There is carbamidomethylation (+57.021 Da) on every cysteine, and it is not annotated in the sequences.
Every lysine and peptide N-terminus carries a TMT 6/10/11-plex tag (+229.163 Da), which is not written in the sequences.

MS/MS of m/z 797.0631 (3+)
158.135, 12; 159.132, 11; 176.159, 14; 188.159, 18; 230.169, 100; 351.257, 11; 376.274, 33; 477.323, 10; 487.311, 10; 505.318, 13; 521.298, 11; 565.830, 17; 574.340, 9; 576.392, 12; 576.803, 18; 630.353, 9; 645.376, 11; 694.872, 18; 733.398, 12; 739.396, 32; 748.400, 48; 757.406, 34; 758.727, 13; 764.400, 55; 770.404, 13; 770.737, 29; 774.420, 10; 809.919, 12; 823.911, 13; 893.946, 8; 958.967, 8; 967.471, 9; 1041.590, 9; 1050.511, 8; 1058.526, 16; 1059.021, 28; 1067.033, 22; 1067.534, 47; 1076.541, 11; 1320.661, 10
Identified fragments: y(1) (376.274) | y(2) (505.318) | b(5)++ (565.830) | b(6)++ (630.353) | b(7)++ (694.872) | b(9)++ (823.911) | y(2)-H2O (487.311) | y(3)-H3PO4 (574.340) | y(4)-H3PO4 (645.376) | y(5)-H3PO4 (774.420) | b(11)-H3PO4++ (893.946) | prec-H3PO4+++ (764.400) | intact tag (230.169)
Top hit: KREEEEEEEAS(+79.97)EK, probability 99%
Chemical formula: C88[13C]12H165N21[15N]3O40P
Precursor error: +0.4 ppm
Backbone bonds with an ion: 6 of 12
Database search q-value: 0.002
Source protein: Pre-mRNA-splicing factor ATP-dependent RNA helicase DHX16 (DHX16, O60231)
Protein positions: 131-143
Species: Homo sapiens
Observed mass: 2388.167 Da
Stretches of unproven order: K1-E5, A10-S11

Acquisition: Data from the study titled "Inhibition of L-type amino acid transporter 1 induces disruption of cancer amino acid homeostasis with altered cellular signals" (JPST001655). The sample originates from Homo sapiens. Sample details: material: biliary tract cancer cells; strain: KKU-055; time: 30 min; extract: Fe(III)-IMAC phosphopeptide enrichment. The proteins were cleaved with trypsin. Spectra were acquired on Q Exactive.